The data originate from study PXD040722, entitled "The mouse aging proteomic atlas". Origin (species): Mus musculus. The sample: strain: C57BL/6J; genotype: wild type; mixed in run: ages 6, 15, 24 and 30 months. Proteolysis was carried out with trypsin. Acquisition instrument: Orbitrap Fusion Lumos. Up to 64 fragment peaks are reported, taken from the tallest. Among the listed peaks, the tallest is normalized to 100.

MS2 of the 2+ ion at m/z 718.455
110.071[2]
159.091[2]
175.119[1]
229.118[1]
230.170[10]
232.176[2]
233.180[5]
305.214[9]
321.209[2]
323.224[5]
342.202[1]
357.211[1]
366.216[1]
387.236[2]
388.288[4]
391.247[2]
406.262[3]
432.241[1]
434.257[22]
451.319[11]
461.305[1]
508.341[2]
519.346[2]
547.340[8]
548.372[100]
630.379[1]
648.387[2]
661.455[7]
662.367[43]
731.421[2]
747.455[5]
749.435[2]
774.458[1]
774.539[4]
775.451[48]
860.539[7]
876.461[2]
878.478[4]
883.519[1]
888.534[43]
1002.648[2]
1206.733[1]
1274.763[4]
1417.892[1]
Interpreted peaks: y1+ at 451.319, y2+ at 548.372, y3+ at 661.455, y4+ at 774.539, y6+ at 1002.648, b1+ at 434.257, b2+ at 547.340, b3+ at 662.367, b4+ at 775.451, b5+ at 888.534, a1+ at 406.262, a2+ at 519.346, a4+ at 747.455, a5+ at 860.539, internal-ID at 229.118, internal-IDL at 342.202, whole tag at 305.214
What it could be:
1. [TMTpro]-EIDLIPK[TMTpro]: 99%
Mods: a TMTpro tag on the N-terminus and a TMTpro tag on K7; Elemental formula: C54[13C]14H116N10[15N]4O18; Theoretical neutral mass: 1434.8943 Da; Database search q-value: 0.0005; Species: Mus musculus; Order taken from the database: none